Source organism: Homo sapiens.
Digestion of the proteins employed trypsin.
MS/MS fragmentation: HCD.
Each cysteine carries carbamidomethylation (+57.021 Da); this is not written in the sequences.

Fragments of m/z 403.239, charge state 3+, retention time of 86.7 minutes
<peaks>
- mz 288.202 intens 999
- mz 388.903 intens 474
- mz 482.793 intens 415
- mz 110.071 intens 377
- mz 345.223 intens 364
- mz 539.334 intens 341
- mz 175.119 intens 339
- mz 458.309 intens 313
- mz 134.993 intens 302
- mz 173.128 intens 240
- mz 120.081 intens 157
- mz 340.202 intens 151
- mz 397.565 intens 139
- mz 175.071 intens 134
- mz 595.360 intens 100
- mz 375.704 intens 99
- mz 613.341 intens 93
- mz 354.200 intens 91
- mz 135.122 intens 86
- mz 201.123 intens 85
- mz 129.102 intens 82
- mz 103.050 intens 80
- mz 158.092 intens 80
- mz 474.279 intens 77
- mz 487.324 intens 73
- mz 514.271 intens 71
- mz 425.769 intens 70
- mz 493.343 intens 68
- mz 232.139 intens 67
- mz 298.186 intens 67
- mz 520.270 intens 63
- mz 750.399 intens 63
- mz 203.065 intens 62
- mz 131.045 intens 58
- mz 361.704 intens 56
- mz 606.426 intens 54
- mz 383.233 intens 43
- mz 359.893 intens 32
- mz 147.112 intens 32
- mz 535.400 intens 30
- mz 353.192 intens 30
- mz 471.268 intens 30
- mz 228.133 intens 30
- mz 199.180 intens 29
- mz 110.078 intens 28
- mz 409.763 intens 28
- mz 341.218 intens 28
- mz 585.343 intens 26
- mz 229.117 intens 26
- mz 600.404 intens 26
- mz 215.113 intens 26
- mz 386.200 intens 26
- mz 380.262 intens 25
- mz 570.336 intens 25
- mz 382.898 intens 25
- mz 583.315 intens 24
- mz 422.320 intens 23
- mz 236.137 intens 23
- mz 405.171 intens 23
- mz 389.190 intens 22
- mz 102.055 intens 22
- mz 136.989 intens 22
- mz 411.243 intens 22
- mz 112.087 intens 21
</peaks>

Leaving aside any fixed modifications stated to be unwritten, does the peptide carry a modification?
Yes. To report: carbamylation on the N-terminus.

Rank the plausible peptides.
(carb)-SLNRVHLLGR
Probability correct: 99%

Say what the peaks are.
- 103.050: a1
- 110.071: Imm-H
- 112.087: Imm-R-NH3
- 131.045: b1
- 158.092: y1-NH3
- 175.119: y1
- 215.113: y2-NH3
- 228.133: LN internal
- 232.139: y2
- 298.186: y5^2
- 345.223: y3
- 359.893: y9^3
- 375.704: b6^2
- 397.565: precursor-NH3^3
- 425.769: y7^2
- 458.309: y4
- 474.279: y8-NH3^2
- 482.793: y8^2
- 514.271: b4
- 539.334: y9^2
- 585.343: a5
- 595.360: y5
- 613.341: b5
- 750.399: b6